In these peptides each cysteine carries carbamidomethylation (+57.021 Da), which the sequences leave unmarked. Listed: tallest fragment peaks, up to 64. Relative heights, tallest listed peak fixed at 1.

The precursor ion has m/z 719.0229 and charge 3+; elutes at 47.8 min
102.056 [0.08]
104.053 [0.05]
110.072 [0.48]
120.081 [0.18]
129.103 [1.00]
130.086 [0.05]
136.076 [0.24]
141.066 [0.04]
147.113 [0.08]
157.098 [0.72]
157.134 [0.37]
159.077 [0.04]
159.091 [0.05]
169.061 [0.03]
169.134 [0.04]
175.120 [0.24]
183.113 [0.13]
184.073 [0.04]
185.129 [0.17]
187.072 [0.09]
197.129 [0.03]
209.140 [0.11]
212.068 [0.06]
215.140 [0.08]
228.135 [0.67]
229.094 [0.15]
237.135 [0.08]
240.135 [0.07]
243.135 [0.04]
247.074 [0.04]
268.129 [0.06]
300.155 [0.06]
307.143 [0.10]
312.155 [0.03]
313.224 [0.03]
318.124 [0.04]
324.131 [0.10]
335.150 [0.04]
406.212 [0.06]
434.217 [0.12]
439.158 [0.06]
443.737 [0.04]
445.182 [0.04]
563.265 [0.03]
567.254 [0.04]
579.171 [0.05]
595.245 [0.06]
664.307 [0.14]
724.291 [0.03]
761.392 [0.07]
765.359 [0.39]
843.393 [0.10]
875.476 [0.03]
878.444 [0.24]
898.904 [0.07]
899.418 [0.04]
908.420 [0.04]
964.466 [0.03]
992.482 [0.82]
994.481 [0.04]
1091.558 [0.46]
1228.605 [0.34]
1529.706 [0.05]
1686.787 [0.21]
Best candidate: GVALEGVDGEHVNLTTEVCR
Conf.: very strong
Modifications: only the fixed ones
Calculated mass: 2154.0375 Da
Intensity explained: 77%
Bonds covered: 14 of 19
Protein: Phosphomannomutase/phosphoglucomutase (HMPREF9195_00748, A0AA87TFE5)
Protein positions: 17-36
Stretches of unproven order: G1-V2, L4-E5, G6-V7, D8-E10
Peak labels:
102.056 [0.08] = imm E
104.053 [0.05] = unknown
110.072 [0.48] = imm H
120.081 [0.18] = unknown
129.103 [1.00] = a2
130.086 [0.05] = unknown
136.076 [0.24] = unknown
141.066 [0.04] = unknown
147.113 [0.08] = unknown
157.098 [0.72] = b2
157.134 [0.37] = internal AL-CO
159.077 [0.04] = internal EG-CO
159.091 [0.05] = unknown
169.061 [0.03] = internal EG-H2O
169.134 [0.04] = unknown
175.120 [0.24] = y1
183.113 [0.13] = unknown
184.073 [0.04] = unknown
185.129 [0.17] = internal AL
187.072 [0.09] = internal EG
197.129 [0.03] = internal LT-H2O
209.140 [0.11] = internal HV-CO
212.068 [0.06] = unknown
215.140 [0.08] = internal LT
228.135 [0.67] = b3
229.094 [0.15] = unknown
237.135 [0.08] = internal HV
240.135 [0.07] = unknown
243.135 [0.04] = internal LE
247.074 [0.04] = unknown
268.129 [0.06] = unknown
300.155 [0.06] = internal LEG
307.143 [0.10] = unknown
312.155 [0.03] = unknown
313.224 [0.03] = unknown
318.124 [0.04] = y2-NH3
324.131 [0.10] = internal GEH
335.150 [0.04] = y2
406.212 [0.06] = unknown
434.217 [0.12] = y3
439.158 [0.06] = internal DGEH
443.737 [0.04] = unknown
445.182 [0.04] = unknown
563.265 [0.03] = y4
567.254 [0.04] = unknown
579.171 [0.05] = unknown
595.245 [0.06] = unknown
664.307 [0.14] = y5
724.291 [0.03] = unknown
761.392 [0.07] = unknown
765.359 [0.39] = y6
843.393 [0.10] = y15 2+
875.476 [0.03] = unknown
878.444 [0.24] = y7
898.904 [0.07] = y16-H2O 2+
899.418 [0.04] = y16-NH3 2+
908.420 [0.04] = unknown
964.466 [0.03] = y17 2+
992.482 [0.82] = y8
994.481 [0.04] = unknown
1091.558 [0.46] = y9
1228.605 [0.34] = y10
1529.706 [0.05] = y13
1686.787 [0.21] = unknown

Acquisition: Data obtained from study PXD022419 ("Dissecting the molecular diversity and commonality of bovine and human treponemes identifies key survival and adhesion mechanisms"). Proteins were cut into peptides with trypsin. Measured on Q Exactive.